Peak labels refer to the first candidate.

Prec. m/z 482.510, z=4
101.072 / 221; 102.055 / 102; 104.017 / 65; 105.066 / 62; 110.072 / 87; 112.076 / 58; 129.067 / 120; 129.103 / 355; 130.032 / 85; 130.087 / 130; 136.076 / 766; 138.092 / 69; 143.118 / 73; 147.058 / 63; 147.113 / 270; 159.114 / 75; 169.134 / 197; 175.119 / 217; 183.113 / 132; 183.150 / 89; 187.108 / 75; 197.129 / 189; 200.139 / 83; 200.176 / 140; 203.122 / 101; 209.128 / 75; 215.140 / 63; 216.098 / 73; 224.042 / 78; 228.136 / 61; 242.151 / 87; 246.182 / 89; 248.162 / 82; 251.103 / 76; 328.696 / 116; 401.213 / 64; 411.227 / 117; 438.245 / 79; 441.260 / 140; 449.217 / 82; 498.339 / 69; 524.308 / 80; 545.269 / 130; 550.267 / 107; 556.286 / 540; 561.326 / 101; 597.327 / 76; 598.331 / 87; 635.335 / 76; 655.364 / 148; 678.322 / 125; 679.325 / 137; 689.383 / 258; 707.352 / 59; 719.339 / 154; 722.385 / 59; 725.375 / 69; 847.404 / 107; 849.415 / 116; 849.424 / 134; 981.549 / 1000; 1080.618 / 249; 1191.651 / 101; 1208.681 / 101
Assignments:
981.549  y8
136.076  Imm-Y
556.286  b6
1080.618  y9
101.072  Imm-Q
175.119  y1
719.339  b7
441.260  b5
328.696  y5++
847.404  b8
102.055  Imm-E
1208.681  y10
1191.651  y10-NH3
401.213  y3
What it could be: {"RVGGAN(+0.98)YQVPVEVRPER": "98%"}
Modified residues: deamidation on N6
Elemental formula: C83H135N27O26
Monoisotopic mass: 1926.0072 Da
Explained intensity: 42%
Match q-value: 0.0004
From protein: Small ribosomal subunit protein uS7 (rpsG, P21469)
Neutral mass: 1926.011 Da
Order taken from the database: R1-A5, P10-E12, V13-R14, P15-E16

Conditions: Material from Bacillus subtilis subsp. subtilis str. 168 was analysed. Experimental condition: strain: 168. For digestion, trypsin was used. The instrument used was Q Exactive.